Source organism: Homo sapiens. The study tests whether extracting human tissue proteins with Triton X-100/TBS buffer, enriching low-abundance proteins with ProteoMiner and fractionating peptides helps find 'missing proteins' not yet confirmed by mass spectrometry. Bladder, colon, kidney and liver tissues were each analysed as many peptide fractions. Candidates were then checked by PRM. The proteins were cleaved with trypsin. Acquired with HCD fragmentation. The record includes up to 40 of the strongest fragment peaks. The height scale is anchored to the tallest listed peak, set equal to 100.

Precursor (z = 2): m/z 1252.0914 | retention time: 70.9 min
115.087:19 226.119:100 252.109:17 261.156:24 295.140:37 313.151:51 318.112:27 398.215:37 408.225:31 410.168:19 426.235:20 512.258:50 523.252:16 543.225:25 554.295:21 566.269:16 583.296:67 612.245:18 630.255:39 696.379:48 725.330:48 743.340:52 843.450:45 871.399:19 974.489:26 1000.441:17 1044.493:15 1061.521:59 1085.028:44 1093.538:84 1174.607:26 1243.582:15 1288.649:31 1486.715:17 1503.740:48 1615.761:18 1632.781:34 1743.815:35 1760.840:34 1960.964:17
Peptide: MADPQSIQESQNLSMFLANHNK
ID confidence: 99%
Other possibilities: nothing close
Modifications: none | Theoretical neutral mass: 2502.1631 Da | Cleavages seen: 16 of 21 | Protein match: Cytoplasmic FMR1-interacting protein 1 (CYFIP1, Q7L576) | Residues: 198-219 | Species: Homo sapiens | Measured neutral mass: 2502.168 Da
Peaks accounted for:
- y2, 261.156
- y3, 398.215
- y4, 512.258
- y5, 583.296
- y6, 696.379
- y7, 843.450
- y8, 974.489
- y9, 1061.521
- y10, 1174.607
- y11, 1288.649
- y13, 1503.740
- y14, 1632.781
- y15, 1760.840
- y17, 1960.964
- y19++, 1093.538
- b3, 318.112
- b5, 543.225
- b6, 630.255
- b7, 743.340
- b8, 871.399
- b9, 1000.441
- y5-NH3, 566.269
- y9-NH3, 1044.493
- y13-NH3, 1486.715
- y14-NH3, 1615.761
- y15-NH3, 1743.815
- y19-NH3++, 1085.028
- b6-H2O, 612.245
- b7-H2O, 725.330
- p-NH3++, 1243.582
- internal PQ, 226.119
- internal NH, 252.109
- internal PQS-H2O, 295.140
- internal PQS, 313.151
- internal PQSI, 426.235
- internal PQSIQ, 554.295